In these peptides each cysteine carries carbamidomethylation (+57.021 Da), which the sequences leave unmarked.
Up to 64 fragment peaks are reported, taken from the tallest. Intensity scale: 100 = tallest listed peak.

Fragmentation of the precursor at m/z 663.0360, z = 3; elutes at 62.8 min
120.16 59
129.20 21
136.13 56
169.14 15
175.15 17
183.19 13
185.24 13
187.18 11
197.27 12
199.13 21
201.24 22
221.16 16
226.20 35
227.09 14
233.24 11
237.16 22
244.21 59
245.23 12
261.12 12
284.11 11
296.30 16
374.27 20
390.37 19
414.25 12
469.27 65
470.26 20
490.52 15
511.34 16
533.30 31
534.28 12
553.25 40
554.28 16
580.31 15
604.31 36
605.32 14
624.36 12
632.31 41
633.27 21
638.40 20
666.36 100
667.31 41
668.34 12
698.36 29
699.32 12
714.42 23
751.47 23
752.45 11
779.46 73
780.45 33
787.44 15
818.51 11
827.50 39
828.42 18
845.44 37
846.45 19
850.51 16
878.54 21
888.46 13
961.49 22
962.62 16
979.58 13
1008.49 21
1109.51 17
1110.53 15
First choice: DRAPLILVTYFTQPQPK [very strong, 99%]
Mods: none
Molecular formula: C93H147N23O25
Calculated monoisotopic mass: 1986.0938 Da
Precursor mass error: -3.9 ppm
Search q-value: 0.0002
Precursor neutral mass: 1986.086 Da
Residues whose order the peaks leave open: D1-L5, T12-Q13, P14-Q15, P16-K17
Labelled peaks:
120.16 59 immonium F
129.20 21 ?
136.13 56 immonium Y
169.14 15 ?
175.15 17 ?
183.19 13 ?
185.24 13 ?
187.18 11 ?
197.27 12 ?
199.13 21 ?
201.24 22 ?
221.16 16 ?
226.20 35 y2-H2O
227.09 14 ?
233.24 11 ?
237.16 22 ?
244.21 59 y2
245.23 12 ?
261.12 12 ?
284.11 11 ?
296.30 16 ?
374.27 20 ?
390.37 19 b7++
414.25 12 ?
469.27 65 y4
470.26 20 y4 iso1
490.52 15 b9++
511.34 16 ?
533.30 31 ?
534.28 12 ?
553.25 40 b5
554.28 16 b5 iso1
580.31 15 y5-NH3
604.31 36 ?
605.32 14 ?
624.36 12 ?
632.31 41 ?
633.27 21 ?
638.40 20 a6
666.36 100 b6
667.31 41 b6 iso1
668.34 12 ?
698.36 29 y6
699.32 12 y6 iso1
714.42 23 ?
751.47 23 ?
752.45 11 ?
779.46 73 b7
780.45 33 b7 iso1
787.44 15 ?
818.51 11 ?
827.50 39 ?
828.42 18 ?
845.44 37 y7
846.45 19 y7 iso1
850.51 16 ?
878.54 21 b8
888.46 13 ?
961.49 22 ?
962.62 16 ?
979.58 13 b9
1008.49 21 y8
1109.51 17 y9
1110.53 15 ?

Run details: The origin of the sample is Escherichia coli. Sample conditions: material: cell pellet; medium: Mueller-Hinton II broth; time: overnight culture. The digestion used trypsin. Peptides were fragmented with HCD and the spectra were recorded on Orbitrap Fusion Lumos. The fragment scans are low resolution (about ±0.5 m/z).